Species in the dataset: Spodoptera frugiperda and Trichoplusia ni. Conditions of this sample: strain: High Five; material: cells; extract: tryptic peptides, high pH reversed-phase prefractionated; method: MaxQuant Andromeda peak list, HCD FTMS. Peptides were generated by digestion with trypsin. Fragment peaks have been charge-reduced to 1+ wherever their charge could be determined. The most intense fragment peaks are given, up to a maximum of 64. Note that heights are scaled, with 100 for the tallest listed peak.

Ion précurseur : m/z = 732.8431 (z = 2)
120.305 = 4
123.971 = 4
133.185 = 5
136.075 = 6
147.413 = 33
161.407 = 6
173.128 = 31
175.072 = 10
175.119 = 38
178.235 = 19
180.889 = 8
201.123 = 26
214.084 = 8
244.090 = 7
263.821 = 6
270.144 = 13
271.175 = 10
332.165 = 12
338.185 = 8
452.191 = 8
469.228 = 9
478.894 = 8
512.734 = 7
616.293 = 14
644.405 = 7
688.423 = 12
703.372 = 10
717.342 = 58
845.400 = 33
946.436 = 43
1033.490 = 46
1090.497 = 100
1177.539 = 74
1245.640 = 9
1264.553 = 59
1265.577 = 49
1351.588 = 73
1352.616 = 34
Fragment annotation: 175.119 [y1 +R] | 338.185 [y2 +Y] | 469.228 [y3 +M] | 616.293 [y4 +F] | 717.342 [y5 +T] | 845.400 [y6 +Q] | 946.436 [y7 +T] | 1033.490 [y8 +S] | 1090.497 [y9 +G] | 1177.539 [y10 +S] | 1264.553 [y11 +S] | 1351.588 [y12 +S] | 201.123 [b2 +IS] | 452.191 [y3-NH3] | 270.144 [b3-H2O] | 173.128 [a2] | 175.072 [internal SS] | 136.075 [immonium Y]
Best match: ISSSGSTQTFMYR (very strong)
Modified residues: none; Theoretical neutral mass: 1463.6715 Da; Matched intensity: 72%; Bonds covered: 12 of 12; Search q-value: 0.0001; Source protein: BRISC complex subunit FAM175B-like (LOC113497959, A0A7E5VZ35); Protein positions: 142-154; Observed mass: 1463.672 Da; Order taken from the database: none